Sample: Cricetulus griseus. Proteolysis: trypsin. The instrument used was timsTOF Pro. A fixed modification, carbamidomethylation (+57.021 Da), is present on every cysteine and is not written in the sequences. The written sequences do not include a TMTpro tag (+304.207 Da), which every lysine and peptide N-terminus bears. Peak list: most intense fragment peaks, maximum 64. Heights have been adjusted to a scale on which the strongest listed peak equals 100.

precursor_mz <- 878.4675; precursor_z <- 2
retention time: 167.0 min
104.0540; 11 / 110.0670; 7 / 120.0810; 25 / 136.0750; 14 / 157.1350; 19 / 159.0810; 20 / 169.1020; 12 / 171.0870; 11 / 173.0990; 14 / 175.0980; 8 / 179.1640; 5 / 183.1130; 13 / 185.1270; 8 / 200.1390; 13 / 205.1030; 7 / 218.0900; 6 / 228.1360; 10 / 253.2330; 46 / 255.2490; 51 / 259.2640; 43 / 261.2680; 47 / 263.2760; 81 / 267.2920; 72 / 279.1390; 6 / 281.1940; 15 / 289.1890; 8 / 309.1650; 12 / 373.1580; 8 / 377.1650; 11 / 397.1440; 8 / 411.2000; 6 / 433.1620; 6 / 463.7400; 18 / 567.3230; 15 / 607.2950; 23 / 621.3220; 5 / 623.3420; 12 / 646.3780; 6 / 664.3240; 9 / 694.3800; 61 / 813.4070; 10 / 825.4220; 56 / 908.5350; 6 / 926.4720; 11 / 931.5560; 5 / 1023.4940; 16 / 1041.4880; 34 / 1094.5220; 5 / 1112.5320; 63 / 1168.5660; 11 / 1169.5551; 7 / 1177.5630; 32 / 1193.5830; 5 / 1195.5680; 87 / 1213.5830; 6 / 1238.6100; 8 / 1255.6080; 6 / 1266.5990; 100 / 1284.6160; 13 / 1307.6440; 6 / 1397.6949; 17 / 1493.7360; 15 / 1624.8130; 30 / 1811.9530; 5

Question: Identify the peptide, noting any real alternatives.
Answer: GFGGAMTDATALNIL 0.99

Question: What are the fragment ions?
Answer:
mz,ion
104.05,Imm-M
120.08,Imm-F
185.13,int. AL
623.34,b4
694.38,b5
825.42,b6
926.47,b7
1023.49,b8-H2O
1041.49,b8
1094.52,b9-H2O
1112.53,b9
1195.57,b10-H2O
1213.58,b10
1266.60,b11-H2O
1284.62,b11
1397.69,b12
1493.74,b13-H2O
1624.81,b14